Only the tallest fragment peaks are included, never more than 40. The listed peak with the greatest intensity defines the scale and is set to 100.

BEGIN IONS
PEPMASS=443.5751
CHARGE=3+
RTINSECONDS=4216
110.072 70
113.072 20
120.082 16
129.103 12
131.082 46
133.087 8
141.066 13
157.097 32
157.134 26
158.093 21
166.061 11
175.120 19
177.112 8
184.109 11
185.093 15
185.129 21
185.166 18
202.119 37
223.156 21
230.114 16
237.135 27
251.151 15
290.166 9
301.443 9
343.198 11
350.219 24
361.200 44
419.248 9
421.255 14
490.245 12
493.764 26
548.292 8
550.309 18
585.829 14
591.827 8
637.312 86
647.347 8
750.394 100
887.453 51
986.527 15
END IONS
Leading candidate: [Carbamidomethyl]-TAIVHLFEWR 85% / none of these 15%
Modified residues: carbamidomethylation on the N-terminus; Precursor mass error: -0.2 ppm; Explained intensity: 80%; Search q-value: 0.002; Taxon: Danio rerio; Precursor neutral mass: 1327.703 Da
Fragment annotation:
110.072	Imm-H
120.082	Imm-F
131.082	a1
157.134	AI-28 internal
158.093	y1-17
175.120	y1
185.129	AI internal
202.119	a2
223.156	HL-28 internal
230.114	b2
237.135	VH internal
251.151	HL internal
290.166	b5^2
343.198	b3
350.219	IVH internal
361.200	y2
421.255	AIVH internal
490.245	y3
493.764	y7^2
550.309	y8^2
585.829	y9^2
637.312	y4
750.394	y5
887.453	y6
986.527	y7

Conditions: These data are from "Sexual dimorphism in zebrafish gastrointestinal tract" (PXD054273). In terms of species, the sample is from Danio rerio. Experimental condition: material: gastrointestinal tract. The proteins were cleaved with trypsin. For these measurements the instrument was Q Exactive HF and fragmentation was done by HCD.